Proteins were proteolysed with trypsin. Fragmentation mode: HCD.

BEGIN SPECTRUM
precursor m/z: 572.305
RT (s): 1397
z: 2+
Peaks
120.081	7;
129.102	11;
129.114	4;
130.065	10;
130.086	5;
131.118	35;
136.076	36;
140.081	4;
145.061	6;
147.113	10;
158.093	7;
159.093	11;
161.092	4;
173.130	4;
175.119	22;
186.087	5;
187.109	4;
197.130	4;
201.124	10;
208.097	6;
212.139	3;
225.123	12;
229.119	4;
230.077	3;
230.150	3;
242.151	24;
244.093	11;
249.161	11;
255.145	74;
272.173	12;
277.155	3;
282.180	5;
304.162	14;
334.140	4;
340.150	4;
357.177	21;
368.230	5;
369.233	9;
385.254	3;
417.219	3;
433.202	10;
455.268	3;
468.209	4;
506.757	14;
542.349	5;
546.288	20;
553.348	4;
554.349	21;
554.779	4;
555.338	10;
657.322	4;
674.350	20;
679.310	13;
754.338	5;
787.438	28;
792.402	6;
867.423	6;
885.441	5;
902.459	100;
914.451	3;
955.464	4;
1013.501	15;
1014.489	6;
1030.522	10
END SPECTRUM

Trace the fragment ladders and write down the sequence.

From precursor m/z 572.305 and charge 2+, the neutral mass comes to 1142.595 Da.

y ions: C-terminus first, starting mass water plus a proton (19.018):
y1 175.119: +156.101 = R
y2 304.162: +129.043 = E
y3 433.202: +129.040 = E
y4 546.288: +113.086 = L/I
y5 674.350: +128.062 = Q
y6 787.438: +113.088 = L/I
y7 902.459: +115.021 = D
y8 1030.522: +128.063 = Q
MH+ - last y ion: 113.08 = L/I

Reading from the N-terminal end, the b series starts at a proton (1.007):
b2 242.151: +241.144 = maybe L/I + Q; order not shown
b3 357.177: +115.026 = D

LQDLQLEER matches; calculated mass 1142.593 Da. The mass differences alone cannot distinguish L from I.

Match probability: 99%
Peak labels: 175.12 [y1 +R] | 304.16 [y2 +E] | 433.20 [y3 +E] | 546.29 [y4 +L] | 674.35 [y5 +Q] | 787.44 [y6 +L] | 902.46 [y7 +D] | 1030.52 [y8 +Q] | 242.15 [b2 +LQ] | 357.18 [b3 +D] | 158.09 [y1-NH3] | 657.32 [y5-NH3] | 885.44 [y7-NH3] | 1013.50 [y8-NH3] | 506.76 [y8-H2O++] | 225.12 [b2-NH3] | 340.15 [b3-NH3] | 201.12 [int(DL-CO)] | 229.12 [int(DL)] | 244.09 [int(QD)] | 129.11 [immonium R]